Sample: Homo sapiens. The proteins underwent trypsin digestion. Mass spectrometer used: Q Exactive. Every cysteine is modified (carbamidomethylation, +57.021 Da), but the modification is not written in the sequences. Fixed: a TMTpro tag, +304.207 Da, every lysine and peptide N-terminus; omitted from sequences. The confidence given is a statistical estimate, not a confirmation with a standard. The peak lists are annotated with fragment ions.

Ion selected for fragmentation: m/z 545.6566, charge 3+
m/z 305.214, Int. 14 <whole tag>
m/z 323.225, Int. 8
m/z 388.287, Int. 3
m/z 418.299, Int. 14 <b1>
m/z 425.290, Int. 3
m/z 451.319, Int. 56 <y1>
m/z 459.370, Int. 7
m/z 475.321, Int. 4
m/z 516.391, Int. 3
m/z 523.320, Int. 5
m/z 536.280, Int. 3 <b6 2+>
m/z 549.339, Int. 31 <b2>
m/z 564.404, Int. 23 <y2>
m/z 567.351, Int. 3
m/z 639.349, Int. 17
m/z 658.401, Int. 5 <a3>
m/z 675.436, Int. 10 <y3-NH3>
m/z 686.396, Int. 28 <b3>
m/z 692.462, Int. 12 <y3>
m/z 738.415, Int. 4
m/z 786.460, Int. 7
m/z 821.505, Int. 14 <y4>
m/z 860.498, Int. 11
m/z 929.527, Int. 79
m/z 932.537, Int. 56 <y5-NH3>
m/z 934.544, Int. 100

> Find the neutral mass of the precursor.
1633.948 Da. Working: subtract the proton mass 1.00728 from the m/z, then multiply by 3.

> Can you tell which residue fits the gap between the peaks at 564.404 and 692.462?
The step is 128.058; glutamine (Q) has residue mass 128.059 and matches it.

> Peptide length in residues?
Residues: 8.

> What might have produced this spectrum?
LMHQEQLK, secure

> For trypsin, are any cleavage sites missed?
There are none.

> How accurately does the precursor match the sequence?
That is an error of +0.5 ppm, since the calculated m/z is 545.6563.